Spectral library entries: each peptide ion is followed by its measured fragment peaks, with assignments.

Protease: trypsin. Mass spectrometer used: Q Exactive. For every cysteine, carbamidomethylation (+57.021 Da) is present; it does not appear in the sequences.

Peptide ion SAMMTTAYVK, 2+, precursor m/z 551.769
102.056|7 104.053|100[imm(M)] 115.087|3
116.072|2 120.082|3 127.087|4
129.103|17[y(1)-H2O] 130.087|8[y(1)-NH3] 131.082|75[a(2)]
136.076|19[imm(Y)] 143.081|2 147.113|18[y(1)]
157.134|2 159.077|41[b(2)] 159.091|2
175.091|4[internal AM-CO] 175.120|11 185.093|2
187.090|17 203.087|2[internal AM] 233.094|2[internal MT]
235.092|17[internal MM-CO] 245.096|14 246.182|16[y(2)]
256.130|7[internal TTA-H2O] 263.090|10[internal MM] 274.140|8[internal TTA]
290.117|22[b(3)] 315.201|2 316.136|2
336.156|9[internal TAY] 364.134|2[internal MMT] 387.170|8
405.181|8[internal MTTA] 409.253|14 437.206|11[internal TTAY]
480.282|11[y(4)] 508.284|2 540.248|3
542.880|2 568.242|4 581.335|15[y(5)]
582.331|4 610.299|2 613.068|2
613.310|2 650.065|3 664.369|3[y(6)-H2O]
666.579|3 666.829|3 673.081|3
677.322|3 677.580|7 677.831|4
678.325|4 682.379|67[y(6)] 795.410|9[y(7)-H2O]
796.392|3[y(7)-NH3] 813.421|59[y(7)] 888.083|3
888.419|3 944.459|34[y(8)]
Confidence in the match: 99%

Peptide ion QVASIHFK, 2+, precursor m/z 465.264
101.071|14[a(1)] 110.072|88[imm(H)] 120.081|35[imm(F)]
129.102|76[y(1)-H2O] 130.086|20[y(1)-NH3] 141.103|5
147.113|29[y(1)] 155.118|13 159.113|43
169.097|11 175.119|17 182.081|23
182.129|56 183.113|100 185.165|53
186.124|32 187.108|11 200.140|50[a(2)]
210.123|15[b(2)-H2O] 211.108|11[b(2)-NH3] 213.160|42
251.150|10[internal IH] 253.118|30 257.140|9[internal HF-CO]
272.172|11 276.134|8 277.138|13
284.168|6 284.200|5 285.135|26[internal HF]
294.181|45[y(2)] 303.145|9 309.672|33[b(6)-H2O++]
316.182|11[y(5)++] 338.182|18[internal SIH] 350.217|11
351.700|14[y(6)++] 363.201|18 368.194|9[b(4)-H2O]
373.217|11 377.697|5 381.224|13
409.219|37[internal ASIH] 431.241|51[y(3)] 456.258|43[prec-H2O++]
463.267|13 481.280|22[b(5)-H2O] 502.265|11
528.293|8 544.324|17[y(4)] 556.284|18
590.340|9 615.345|21 617.329|11
618.333|26[b(6)-H2O] 631.357|46[y(5)] 684.381|10[y(6)-H2O]
698.417|14 699.422|44 702.393|83[y(6)]
716.323|13 743.408|26 800.467|9
801.461|10[y(7)]
Confidence in the match: 99%

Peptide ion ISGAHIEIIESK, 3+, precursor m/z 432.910
102.055|9[imm(E)] 110.071|50[imm(H)] 112.087|7
120.081|100 129.102|41[y(1)-H2O] 130.086|21[y(1)-NH3]
147.113|33[y(1)] 159.077|7 169.098|9
173.128|16[a(2)] 175.119|27 177.102|25
187.072|10 201.123|7[b(2)] 203.082|4
207.112|17 216.134|15[y(2)-H2O] 223.155|9
234.145|63[y(2)] 243.133|13 244.165|8
251.150|13 266.124|11[internal GAH] 290.145|28
315.195|8 325.160|18 345.177|20[y(3)-H2O]
353.156|35[internal SGAH] 356.218|11[internal IEI] 363.187|15[y(3)]
436.904|4 438.247|11[a(5)] 466.241|21[b(5)]
476.274|8[y(4)] 484.773|28[y(8)++] 488.248|16
493.923|48 502.228|9 504.281|7
508.266|17 512.284|12 531.290|9
542.947|7 548.803|9[y(10)++] 567.291|7
579.301|9 589.355|10[y(5)] 592.319|33[y(11)++]
595.282|41 595.816|11 596.301|16
621.334|7 628.378|4 629.379|11
651.342|13 653.330|8 678.370|5
708.366|39[b(7)] 718.398|24[y(6)] 752.390|8
821.451|17[b(8)] 831.480|26[y(7)] 950.491|16
968.536|5[y(8)]
Confidence in the match: 99%

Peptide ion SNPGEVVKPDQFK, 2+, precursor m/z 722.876
115.050|5 120.081|4[imm(F)] 129.102|19[y(1)-H2O]
130.086|6[y(1)-NH3] 147.113|18[y(1)] 155.082|14[internal PG]
157.061|10 174.087|4[a(2)] 175.119|5
185.056|6[b(2)-NH3] 202.082|37[b(2)] 244.166|5
256.131|4 284.124|53[internal PGE] 294.181|11[y(2)]
337.186|4 339.130|3[b(4)-NH3] 341.146|12[internal PDQ]
355.197|13 383.192|37[internal PGEV] 405.217|5[y(3)-NH3]
422.239|9[y(3)] 454.263|5 468.172|4[b(5)-NH3]
469.237|3[internal KPDQ] 482.260|24[internal PGEVV] 485.202|4[b(5)]
545.301|3[y(9)++] 567.247|3 573.813|6[y(10)++]
584.268|4[b(6)] 610.354|5[internal PGEVVK] 613.331|5[y(11)-H2O++]
616.305|10[y(5)-H2O] 622.337|100[y(11)++] 625.895|3
634.319|77[y(5)] 680.351|5 705.311|3
706.351|3 762.415|38[y(6)] 822.427|4
861.479|40[y(7)] 950.486|4 960.556|23[y(8)]
1089.595|5[y(9)] 1146.605|18[y(10)] 1243.670|24[y(11)]
Confidence in the match: 99%

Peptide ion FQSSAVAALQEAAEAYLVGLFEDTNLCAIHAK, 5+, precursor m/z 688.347
120.081|88[imm(F)] 136.075|100[imm(Y)] 147.113|11[y(1)]
201.087|16[internal EA] 218.148|12[y(2)] 249.122|12
258.109|15[internal QE] 270.179|16[internal LVG] 272.123|12[internal EAA]
276.133|21[b(2)] 355.209|56[y(3)] 381.690|14
392.145|12[internal FED] 539.330|15[y(5)] 602.300|18[b(6)-H2O]
620.306|15[b(6)] 637.814|13 691.341|15[b(7)]
699.361|20[y(6)] 709.840|20[y(12)++] 717.389|15
762.374|18[b(8)] 794.896|40[y(14)++] 795.395|50[y(14)++ M+1]
812.449|13[y(7)] 839.397|12 844.435|16[y(15)++]
926.482|16[y(8)] 1142.558|47[y(10)] 1271.613|34[y(11)]
1272.599|15 1418.673|17[y(12)]
Confidence in the match: 99%

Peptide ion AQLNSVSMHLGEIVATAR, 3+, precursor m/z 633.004
104.053|40[imm(M)] 110.072|50[imm(H)] 120.081|16
129.103|12 136.077|18 175.119|16[y(1)]
181.073|9 181.097|31 183.077|45[b(2)-NH3]
185.165|12 200.102|100[b(2)] 216.098|13
288.205|9 414.235|11[internal LNSV] 494.278|10
502.164|14 517.315|12[y(5)] 533.813|13[y(10)++]
630.398|13[y(6)] 642.843|16[y(12)++] 692.372|10[y(13)++]
746.402|34 792.913|16[y(15)++] 816.456|71[y(8)]
827.459|47 847.448|44 849.455|10[y(16)++]
849.954|34 850.467|13 929.536|39[y(9)]
976.489|36 1066.598|39[y(10)] 1284.678|38[y(12)]
Confidence in the match: 99%